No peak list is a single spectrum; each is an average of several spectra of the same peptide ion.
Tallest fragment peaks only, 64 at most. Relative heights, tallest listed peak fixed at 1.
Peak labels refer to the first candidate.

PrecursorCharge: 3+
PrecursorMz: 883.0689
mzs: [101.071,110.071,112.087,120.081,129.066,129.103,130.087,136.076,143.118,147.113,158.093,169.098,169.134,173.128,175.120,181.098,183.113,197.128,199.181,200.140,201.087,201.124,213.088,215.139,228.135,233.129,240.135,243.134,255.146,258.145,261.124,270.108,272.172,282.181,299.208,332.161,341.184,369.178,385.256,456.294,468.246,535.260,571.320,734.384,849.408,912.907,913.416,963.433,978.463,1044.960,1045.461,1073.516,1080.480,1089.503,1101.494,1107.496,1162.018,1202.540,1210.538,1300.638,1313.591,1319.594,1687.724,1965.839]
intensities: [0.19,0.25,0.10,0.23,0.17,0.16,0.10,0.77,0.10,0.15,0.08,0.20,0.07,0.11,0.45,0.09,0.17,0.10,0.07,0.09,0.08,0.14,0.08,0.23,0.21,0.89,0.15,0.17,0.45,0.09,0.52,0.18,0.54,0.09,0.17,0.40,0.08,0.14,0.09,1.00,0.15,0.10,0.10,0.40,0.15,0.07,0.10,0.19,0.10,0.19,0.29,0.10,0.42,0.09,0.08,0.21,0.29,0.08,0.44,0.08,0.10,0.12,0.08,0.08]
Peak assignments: {"175.120": "y1", "272.172": "y2", "385.256": "y3", "456.294": "y4", "571.320": "y5", "734.384": "y6", "849.408": "y7", "978.463": "y8", "1107.496": "y9", "912.907": "y16^2", "963.433": "y17^2", "1044.960": "y18^2", "1080.480": "y19^2", "1162.018": "y20^2", "1210.538": "y21^2", "129.066": "b2", "228.135": "b3", "158.093": "y1-NH3", "255.146": "y2-NH3", "101.071": "a2", "200.140": "a3", "169.134": "VP-CO internal", "197.128": "VP internal", "233.129": "PY-CO internal", "261.124": "PY internal", "282.181": "AIP internal", "332.161": "PYA internal", "112.087": "imm R-NH3", "136.076": "imm Y", "913.416": "y16^2 13C", "1045.461": "y18^2 13C"}
Call: GAVPYAYTANLGQPDEEDYDAIPR plus a sodium ion in place of a proton (+21.982 Da), site not determined - 99%
Source protein: Argininosuccinate synthase (argG, P0A6E4)
Residues: 35-58

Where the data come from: Sample source (organism): Escherichia coli. Fragment ions were generated by HCD.